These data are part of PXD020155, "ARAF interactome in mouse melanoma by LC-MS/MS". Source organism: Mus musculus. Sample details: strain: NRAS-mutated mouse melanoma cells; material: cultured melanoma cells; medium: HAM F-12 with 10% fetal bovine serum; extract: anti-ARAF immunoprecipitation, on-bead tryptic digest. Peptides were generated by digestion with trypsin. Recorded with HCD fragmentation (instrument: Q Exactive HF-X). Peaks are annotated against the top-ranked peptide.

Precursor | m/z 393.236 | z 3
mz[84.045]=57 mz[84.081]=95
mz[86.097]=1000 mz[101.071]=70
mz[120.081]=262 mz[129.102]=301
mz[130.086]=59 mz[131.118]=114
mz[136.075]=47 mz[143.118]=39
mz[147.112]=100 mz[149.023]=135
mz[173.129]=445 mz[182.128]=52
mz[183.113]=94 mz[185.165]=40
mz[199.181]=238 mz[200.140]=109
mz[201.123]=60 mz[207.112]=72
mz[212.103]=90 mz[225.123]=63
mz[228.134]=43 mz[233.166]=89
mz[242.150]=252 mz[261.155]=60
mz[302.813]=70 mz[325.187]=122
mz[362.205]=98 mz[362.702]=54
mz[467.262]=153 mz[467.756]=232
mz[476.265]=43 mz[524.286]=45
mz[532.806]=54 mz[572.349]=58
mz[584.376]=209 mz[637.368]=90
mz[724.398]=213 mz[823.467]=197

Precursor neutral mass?
In daltons, 1176.686, from (m/z − 1.00728) × 3.

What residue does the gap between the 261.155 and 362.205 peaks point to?
Here the gap is 101.050, a match for threonine (T) with its residue mass of 101.048.

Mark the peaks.
y1	147.11
y2	261.16
y3	362.21
y5	637.37
y6	724.40
y6 2+	362.70
y7	823.47
y8 2+	476.27
y9 2+	532.81
y1-H2O	129.10
y1-NH3	130.09
y8-H2O 2+	467.26
y8-NH3 2+	467.76
a2	199.18
int(QV-CO)	200.14
int(QV)	228.13
int(LQ)	242.15
immonium Q-NH3	84.05
immonium K-NH3	84.08
immonium L/I	86.10
immonium Q	101.07
immonium F	120.08

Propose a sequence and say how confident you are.
ILQVSFKTNK [0.99]

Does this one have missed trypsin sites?
No cut occurred after K7, so the count is 1.

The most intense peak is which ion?
The peak at m/z 86.097 comes from immonium L/I, that is, the immonium ion of leucine or isoleucine.